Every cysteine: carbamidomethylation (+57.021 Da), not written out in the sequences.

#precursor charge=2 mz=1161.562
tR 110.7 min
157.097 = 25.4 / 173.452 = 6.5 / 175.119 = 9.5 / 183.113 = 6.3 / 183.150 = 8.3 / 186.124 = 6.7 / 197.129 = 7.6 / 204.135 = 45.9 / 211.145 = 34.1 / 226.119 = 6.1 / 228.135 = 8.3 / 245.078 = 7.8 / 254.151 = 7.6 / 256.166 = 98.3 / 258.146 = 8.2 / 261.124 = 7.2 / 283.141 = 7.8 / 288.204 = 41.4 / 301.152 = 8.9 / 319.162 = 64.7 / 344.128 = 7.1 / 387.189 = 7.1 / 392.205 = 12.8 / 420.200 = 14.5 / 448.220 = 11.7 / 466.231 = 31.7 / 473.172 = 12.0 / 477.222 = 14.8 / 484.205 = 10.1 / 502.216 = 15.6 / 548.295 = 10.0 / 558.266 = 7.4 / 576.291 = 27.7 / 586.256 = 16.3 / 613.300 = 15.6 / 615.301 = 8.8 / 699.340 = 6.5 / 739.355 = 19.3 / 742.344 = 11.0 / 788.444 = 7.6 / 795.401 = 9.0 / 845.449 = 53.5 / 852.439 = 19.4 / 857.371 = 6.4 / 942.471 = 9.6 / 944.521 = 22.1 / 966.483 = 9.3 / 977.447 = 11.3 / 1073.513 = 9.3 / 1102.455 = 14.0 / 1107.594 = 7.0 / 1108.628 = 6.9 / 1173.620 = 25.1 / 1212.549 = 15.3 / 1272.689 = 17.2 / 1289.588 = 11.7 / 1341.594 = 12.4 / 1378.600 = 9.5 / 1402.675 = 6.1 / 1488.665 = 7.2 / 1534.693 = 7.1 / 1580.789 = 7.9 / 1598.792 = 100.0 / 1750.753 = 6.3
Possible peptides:
* GVVLPAGGHGVYINMDEFFDGK, firm
Elemental formula: C106H156N26O31S; Explained intensity: 45%; Bonds covered: 13 of 21; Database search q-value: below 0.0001; From protein: Beta-eliminating lyase (tnaA, D5RF17); Order taken from the database: G1-V2, P5-H9, G10-V11, N14-M15, G21-K22
Fragment assignments: 157.097: b2; 183.150: internal-LP-CO; 186.124: y2-H2O; 204.135: y2; 211.145: internal-LP; 226.119: internal-PAG; 228.135: internal-IN; 245.078: internal-DE; 256.166: b3; 283.141: internal-PAGG; 301.152: y3-H2O; 319.162: y3; 420.200: internal-PAGGH; 448.220: y4-H2O; 466.231: y4; 477.222: internal-PAGGHG; 613.300: y5; 742.344: y6; 788.444: b9; 857.371: y7; 977.447: y18++; 1102.455: y9; 1107.594: b12; 1378.600: y11; 1534.693: y13; 1580.789: b16

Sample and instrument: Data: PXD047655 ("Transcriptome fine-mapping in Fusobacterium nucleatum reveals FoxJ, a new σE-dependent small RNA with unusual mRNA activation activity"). Material from Fusobacterium nucleatum subsp. nucleatum ATCC 23726 was analysed. Enzymatic digestion was performed using trypsin. Fragmentation: HCD; instrument: Orbitrap Fusion.